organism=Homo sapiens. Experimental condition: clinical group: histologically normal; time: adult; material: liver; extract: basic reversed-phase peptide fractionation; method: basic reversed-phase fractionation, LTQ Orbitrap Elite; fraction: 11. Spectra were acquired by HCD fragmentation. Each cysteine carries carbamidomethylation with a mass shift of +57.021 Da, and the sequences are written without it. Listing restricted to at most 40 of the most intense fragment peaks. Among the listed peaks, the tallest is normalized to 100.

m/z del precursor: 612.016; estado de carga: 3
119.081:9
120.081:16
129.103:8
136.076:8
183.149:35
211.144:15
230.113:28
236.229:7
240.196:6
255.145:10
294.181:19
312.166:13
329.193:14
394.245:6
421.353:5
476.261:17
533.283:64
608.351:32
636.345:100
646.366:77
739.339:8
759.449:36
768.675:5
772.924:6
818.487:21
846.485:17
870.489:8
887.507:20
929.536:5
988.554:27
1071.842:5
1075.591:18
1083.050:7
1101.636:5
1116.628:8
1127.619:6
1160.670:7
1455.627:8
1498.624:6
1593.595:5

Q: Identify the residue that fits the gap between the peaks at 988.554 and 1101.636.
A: Between the peaks lies a gap of 113.082, matching leucine or isoleucine (L/I), for which the residue mass is 113.084.

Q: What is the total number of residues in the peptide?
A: The peptide is 17 residues long.

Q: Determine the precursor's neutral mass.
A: 1833.026 Da, i.e. (m/z − 1.00728) × 3.

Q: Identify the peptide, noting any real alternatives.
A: ADRPPVPITQILGFGPR
Match confidence: secure, 99%
Other contenders: none

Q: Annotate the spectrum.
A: 636.345 b6 | 646.366 y6 | 533.283 y5 | 759.449 y7 | 183.149 internal PI-CO | 608.351 a6 | 230.113 internal TQ | 988.554 y9 | 818.487 a8 | 887.507 y8 | 294.181 internal PPV | 1075.591 b10 | 476.261 y4 | 846.485 b8 | 120.081 immonium F | 211.144 internal PI | 329.193 y3 | 312.166 y3-NH3 | 255.145 y2-NH3 | 870.489 y8-NH3 | 772.924 b15-H2O++ | 1101.636 y10

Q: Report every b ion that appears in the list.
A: b6, b8 and b10.

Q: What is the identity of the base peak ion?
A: The identity of the m/z 636.345 peak is b6: the first 6 residues (ADRPPV), charge 1+.

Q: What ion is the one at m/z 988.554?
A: m/z 988.554: y9, the last 9 residues (TQILGFGPR), charge 1+.